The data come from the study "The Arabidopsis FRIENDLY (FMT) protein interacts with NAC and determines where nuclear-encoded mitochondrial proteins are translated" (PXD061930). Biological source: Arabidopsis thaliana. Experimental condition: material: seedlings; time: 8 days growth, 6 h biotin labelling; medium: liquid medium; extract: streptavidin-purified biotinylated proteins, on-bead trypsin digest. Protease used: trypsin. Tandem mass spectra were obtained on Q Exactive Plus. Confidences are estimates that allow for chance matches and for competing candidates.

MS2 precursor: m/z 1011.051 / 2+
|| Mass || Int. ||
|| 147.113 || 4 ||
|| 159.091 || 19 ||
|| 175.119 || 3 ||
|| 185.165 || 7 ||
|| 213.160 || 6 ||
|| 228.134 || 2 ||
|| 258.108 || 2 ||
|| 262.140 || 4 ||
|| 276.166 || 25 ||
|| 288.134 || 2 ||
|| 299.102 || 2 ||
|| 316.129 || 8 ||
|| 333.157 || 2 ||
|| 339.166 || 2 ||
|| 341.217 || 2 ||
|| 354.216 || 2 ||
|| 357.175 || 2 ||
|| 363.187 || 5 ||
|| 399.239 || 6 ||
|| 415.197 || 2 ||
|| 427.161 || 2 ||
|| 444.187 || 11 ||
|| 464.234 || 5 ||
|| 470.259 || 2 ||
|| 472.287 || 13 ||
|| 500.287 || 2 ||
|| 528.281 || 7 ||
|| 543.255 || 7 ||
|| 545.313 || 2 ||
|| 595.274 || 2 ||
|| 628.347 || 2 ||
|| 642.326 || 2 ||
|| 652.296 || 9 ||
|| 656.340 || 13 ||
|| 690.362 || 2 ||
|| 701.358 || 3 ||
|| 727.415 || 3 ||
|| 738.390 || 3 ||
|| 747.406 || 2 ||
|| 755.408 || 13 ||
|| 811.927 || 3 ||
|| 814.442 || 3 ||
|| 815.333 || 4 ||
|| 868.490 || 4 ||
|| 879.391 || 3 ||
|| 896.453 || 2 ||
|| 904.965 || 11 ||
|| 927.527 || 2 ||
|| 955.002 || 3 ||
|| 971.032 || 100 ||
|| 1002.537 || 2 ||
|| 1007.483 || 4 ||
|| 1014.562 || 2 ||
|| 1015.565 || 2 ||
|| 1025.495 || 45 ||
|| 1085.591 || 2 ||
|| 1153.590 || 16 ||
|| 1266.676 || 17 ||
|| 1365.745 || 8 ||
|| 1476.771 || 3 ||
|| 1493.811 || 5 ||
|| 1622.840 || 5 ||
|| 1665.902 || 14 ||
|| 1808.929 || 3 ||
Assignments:
147.113 → y_1
262.140 → y_2
363.187 → y_3
464.234 → y_4
595.274 → y_5
652.296 → y_6
1025.495 → y_9
1153.590 → y_10
1266.676 → y_11
1365.745 → y_12
1493.811 → y_13
747.406 → y_13++
1622.840 → y_14
811.927 → y_14++
1808.929 → y_15
904.965 → y_15++
213.160 → b_2
399.239 → b_3
528.281 → b_4
656.340 → b_5
755.408 → b_6
868.490 → b_7
1007.483 → y_9-H2O
1476.771 → y_13-NH3
896.453 → y_15-NH3++
185.165 → a_2
500.287 → a_4
628.347 → a_5
727.415 → a_6
1002.537 → precursor-NH3++
228.134 → QV internal
258.108 → EQ internal
288.134 → WE-CO internal
316.129 → WE internal
339.166 → EQV-H2O internal
341.217 → QVL internal
357.175 → EQV internal
415.197 → VWE internal
444.187 → WEQ internal
470.259 → EQVL internal
543.255 → VWEQ internal
159.091 → W immonium
Peptide: LVWEQVLKPLYGMTTDK [high]
Modified residues: none | Calculated monoisotopic mass: 2020.0703 Da | Explained intensity: 59%